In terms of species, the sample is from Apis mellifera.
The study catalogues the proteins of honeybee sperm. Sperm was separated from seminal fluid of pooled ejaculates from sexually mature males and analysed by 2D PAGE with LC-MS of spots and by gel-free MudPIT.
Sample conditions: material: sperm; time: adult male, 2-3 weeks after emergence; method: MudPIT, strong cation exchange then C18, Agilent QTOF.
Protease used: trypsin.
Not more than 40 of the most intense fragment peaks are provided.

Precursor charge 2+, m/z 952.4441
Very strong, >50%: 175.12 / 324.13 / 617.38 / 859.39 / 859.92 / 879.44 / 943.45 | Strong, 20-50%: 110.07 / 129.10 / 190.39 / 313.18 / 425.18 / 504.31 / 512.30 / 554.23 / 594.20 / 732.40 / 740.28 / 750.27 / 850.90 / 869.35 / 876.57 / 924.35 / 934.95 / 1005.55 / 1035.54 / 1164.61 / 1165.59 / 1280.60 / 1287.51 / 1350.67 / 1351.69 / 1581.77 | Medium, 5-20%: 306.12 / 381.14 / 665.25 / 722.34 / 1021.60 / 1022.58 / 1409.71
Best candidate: GEHTEGEEGVFDISNKR
Estimated confidence: 99%
Modified residues: none
Molecular formula: C79H122N24O31
Theoretical neutral mass: 1902.8708 Da
Precursor error: +1.5 ppm
Cleavages seen: 11 of 16
Order taken from the database: G1-E2, G6-E7, G9-V10, S14-K16
Assigned peaks:
H immonium 110.07
y1 175.12
b3-H2O 306.12
b3 324.13
b4 425.18
y4 504.31
b5 554.23
y5 617.38
y6 732.40
b7 740.28
y15-NH3^2 850.90
y15^2 859.39
b8 869.35
y7 879.44
parent-H2O^2 943.45
y9 1035.54
y10 1164.61
b12 1287.51
y12 1350.67
y12 isotope 1351.69